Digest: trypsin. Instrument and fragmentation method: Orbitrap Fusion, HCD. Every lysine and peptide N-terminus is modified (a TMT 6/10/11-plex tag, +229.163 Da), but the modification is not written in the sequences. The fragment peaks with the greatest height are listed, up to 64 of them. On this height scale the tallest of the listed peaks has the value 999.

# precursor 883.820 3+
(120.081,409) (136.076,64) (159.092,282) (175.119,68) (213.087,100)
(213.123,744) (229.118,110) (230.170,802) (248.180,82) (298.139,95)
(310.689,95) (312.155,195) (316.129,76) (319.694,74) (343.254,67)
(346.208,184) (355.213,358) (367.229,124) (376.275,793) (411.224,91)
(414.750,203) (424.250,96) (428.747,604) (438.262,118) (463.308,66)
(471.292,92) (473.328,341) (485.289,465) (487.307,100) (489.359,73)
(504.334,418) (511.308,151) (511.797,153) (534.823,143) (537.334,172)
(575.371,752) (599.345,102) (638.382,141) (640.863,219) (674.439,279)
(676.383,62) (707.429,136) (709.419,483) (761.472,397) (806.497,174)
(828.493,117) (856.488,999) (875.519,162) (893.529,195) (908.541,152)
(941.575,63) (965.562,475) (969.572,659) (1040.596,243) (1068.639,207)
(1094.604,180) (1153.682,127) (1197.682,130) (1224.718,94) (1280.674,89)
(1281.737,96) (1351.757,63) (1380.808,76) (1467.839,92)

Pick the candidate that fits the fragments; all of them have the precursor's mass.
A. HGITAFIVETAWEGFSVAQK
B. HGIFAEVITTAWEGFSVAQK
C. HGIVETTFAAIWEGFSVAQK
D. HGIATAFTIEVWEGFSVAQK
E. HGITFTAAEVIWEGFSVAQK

Select A (HGITAFIVETAWEGFSVAQK). A count of matched b and y ions gives 24 for A, 14 for B, 12 for C, 14 for D and 14 for E.

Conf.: 99%
Assignments:
120.081 → Imm-F
159.092 → Imm-W
229.118 → internal-VE
230.170 → cleaved tag
310.689 → b4-H2O(2+)
316.129 → internal-WE
319.694 → b4(2+)
346.208 → b5-H2O(2+)
355.213 → b5(2+)
367.229 → b1
376.275 → y1
424.250 → b2
428.747 → b6(2+)
485.289 → b7(2+)
487.307 → y2-NH3
504.334 → y2
534.823 → b8(2+)
537.334 → b3
575.371 → y3
599.345 → b9(2+)
638.382 → b4
640.863 → b10-H2O(2+)
674.439 → y4
676.383 → b11-H2O(2+)
709.419 → b5
761.472 → y5
828.493 → a6
856.488 → b6
908.541 → y6
941.575 → a7
965.562 → y7
969.572 → b7
1068.639 → b8
1094.604 → y8
1197.682 → b9
1280.674 → y9
1351.757 → b11-H2O